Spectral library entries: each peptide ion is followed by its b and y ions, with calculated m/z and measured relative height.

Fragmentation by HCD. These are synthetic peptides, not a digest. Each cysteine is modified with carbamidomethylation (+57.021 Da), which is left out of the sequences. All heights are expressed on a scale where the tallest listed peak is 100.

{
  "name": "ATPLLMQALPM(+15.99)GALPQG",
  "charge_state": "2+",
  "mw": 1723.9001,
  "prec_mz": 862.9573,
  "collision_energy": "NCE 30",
  "peakList": [[173.092, 3, "b2"], [204.098, 10, "y2"], [301.151, 100, "y3"], [383.229, 3, "b4"], [414.235, 8, "y4"], [496.313, 6, "b5"], [627.353, 4, "b6"], [755.412, 4, "b7"], [786.381, 18, "y8"], [826.449, 10, "b8"], [899.466, 2, "y9"], [939.533, 11, "b9"], [1311.680, 3, "b13"]]
}

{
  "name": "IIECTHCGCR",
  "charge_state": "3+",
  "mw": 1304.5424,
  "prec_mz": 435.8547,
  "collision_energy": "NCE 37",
  "peakList": [[175.119, 20, "y1"], [227.175, 5, "b2"], [335.150, 5, "y2"], [345.134, 39, "y5(2+)"], [392.171, 44, "y3"], [395.658, 10, "y6(2+)"], [475.673, 14, "y7(2+)"], [540.194, 7, "y8(2+)"], [552.202, 100, "y4"], [596.736, 1, "y9(2+)"], [689.261, 52, "y5"], [790.308, 38, "y6"], [950.339, 19, "y7"], [1079.382, 7, "y8"]]
}

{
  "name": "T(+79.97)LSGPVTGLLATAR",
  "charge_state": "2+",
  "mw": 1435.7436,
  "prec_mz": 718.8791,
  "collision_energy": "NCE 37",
  "peakList": [[175.119, 10, "y1"], [246.156, 4, "y2"], [295.105, 6, "b2"], [347.204, 9, "y3"], [418.241, 15, "y4"], [499.803, 7, "y10(2+)"], [531.325, 20, "y5"], [644.409, 12, "y6"], [701.430, 67, "y7"], [802.478, 100, "y8"], [901.547, 22, "y9"], [998.599, 65, "y10"], [1055.621, 58, "y11"], [1142.653, 24, "y12"], [1255.737, 4, "y13"]]
}

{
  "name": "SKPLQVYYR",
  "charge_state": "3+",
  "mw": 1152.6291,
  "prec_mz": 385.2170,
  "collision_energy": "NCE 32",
  "peakList": [[175.119, 74, "y1"], [216.134, 17, "b2"], [251.126, 4, "y3(2+)"], [277.668, 4, "b5(2+)"], [313.187, 3, "b3"], [338.182, 55, "y2"], [426.271, 4, "b4"], [501.246, 100, "y3"], [600.314, 64, "y4"], [728.373, 9, "y5"], [841.457, 5, "y6"]]
}

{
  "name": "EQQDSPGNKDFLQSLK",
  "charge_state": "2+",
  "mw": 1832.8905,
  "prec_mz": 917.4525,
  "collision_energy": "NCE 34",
  "peakList": [[147.113, 62, "y1"], [258.108, 55, "b2"], [260.197, 37, "y2"], [347.229, 72, "y3"], [386.167, 9, "b3"], [475.287, 33, "y4"], [501.194, 3, "b4"], [575.317, 1, "y10(2+)"], [588.226, 7, "b5"], [588.372, 33, "y5"], [623.843, 33, "y11(2+)"], [667.359, 25, "y12(2+)"], [724.873, 3, "y13(2+)"], [735.440, 51, "y6"], [788.902, 5, "y14(2+)"], [850.467, 37, "y7"], [978.562, 21, "y8"], [1092.605, 13, "y9"], [1099.465, 9, "b10"], [1149.626, 26, "y10"], [1246.679, 100, "y11"], [1333.711, 26, "y12"], [1359.618, 5, "b12"], [1448.738, 18, "y13"], [1576.797, 3, "y14"]]
}

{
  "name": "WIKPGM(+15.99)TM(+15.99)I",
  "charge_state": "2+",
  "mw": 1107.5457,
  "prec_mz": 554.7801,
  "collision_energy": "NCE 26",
  "peakList": [[132.102, 7, "y1"], [279.137, 37, "y2"], [300.171, 54, "b2"], [380.185, 8, "y3"], [415.715, 9, "b7(2+)"], [428.266, 7, "b3"], [489.233, 18, "b8(2+)"], [681.295, 77, "y6"], [729.375, 9, "b6"], [809.390, 100, "y7"], [830.423, 8, "b7"], [922.474, 22, "y8"], [977.458, 8, "b8"]]
}

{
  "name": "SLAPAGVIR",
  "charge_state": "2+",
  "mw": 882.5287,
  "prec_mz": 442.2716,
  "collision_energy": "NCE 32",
  "peakList": [[175.119, 7, "y1"], [201.123, 56, "b2"], [272.160, 7, "b3"], [288.203, 2, "y2"], [306.695, 63, "y6(2+)"], [342.214, 5, "y7(2+)"], [387.271, 2, "y3"], [444.293, 27, "y4"], [515.330, 41, "y5"], [612.383, 100, "y6"], [683.420, 47, "y7"]]
}

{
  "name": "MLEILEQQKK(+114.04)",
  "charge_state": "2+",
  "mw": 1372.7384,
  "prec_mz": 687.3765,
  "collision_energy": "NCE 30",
  "peakList": [[245.132, 68, "b2"], [261.156, 23, "y1"], [374.174, 100, "b3"], [389.251, 28, "y2"], [444.251, 3, "y6(2+)"], [487.258, 30, "b4"], [500.793, 4, "y7(2+)"], [517.309, 17, "y3"], [565.314, 7, "y8(2+)"], [600.343, 6, "b5"], [621.856, 3, "y9(2+)"], [645.368, 24, "y4"], [729.385, 4, "b6"], [774.410, 68, "y5"], [887.495, 91, "y6"], [1000.579, 46, "y7"], [1129.621, 38, "y8"], [1242.705, 4, "y9"]]
}

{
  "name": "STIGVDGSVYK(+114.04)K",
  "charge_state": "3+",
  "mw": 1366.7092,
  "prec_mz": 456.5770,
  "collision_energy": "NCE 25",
  "peakList": [[147.113, 10, "y1"], [189.087, 41, "b2"], [276.661, 8, "y3(2+)"], [302.171, 2, "b3"], [326.195, 7, "y4(2+)"], [359.193, 6, "b4"], [369.711, 2, "y5(2+)"], [389.251, 23, "y2"], [398.222, 4, "y6(2+)"], [455.735, 11, "y7(2+)"], [458.261, 4, "b5"], [505.269, 18, "y8(2+)"], [533.780, 33, "y9(2+)"], [552.314, 100, "y3"], [573.288, 3, "b6"], [590.322, 50, "y10(2+)"], [630.309, 3, "b7"], [640.846, 2, "y11(2+)"], [651.382, 30, "y4"], [717.341, 6, "b8"], [738.414, 15, "y5"], [795.436, 28, "y6"], [910.463, 52, "y7"], [1009.531, 5, "y8"], [1066.553, 16, "y9"]]
}

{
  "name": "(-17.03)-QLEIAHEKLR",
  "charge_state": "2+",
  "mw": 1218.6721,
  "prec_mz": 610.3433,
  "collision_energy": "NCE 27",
  "peakList": [[175.119, 30, "y1"], [225.123, 11, "b2"], [288.203, 14, "y2"], [341.703, 34, "y5(2+)"], [354.166, 41, "b3"], [377.222, 43, "y6(2+)"], [416.298, 34, "y3"], [433.764, 65, "y7(2+)"], [467.250, 35, "b4"], [498.285, 22, "y8(2+)"], [538.287, 14, "b5"], [545.341, 53, "y4"], [675.346, 20, "b6"], [682.399, 93, "y5"], [753.437, 100, "y6"], [804.389, 19, "b7"], [866.521, 13, "y7"], [932.484, 8, "b8"], [995.563, 3, "y8"], [1045.568, 10, "b9"]]
}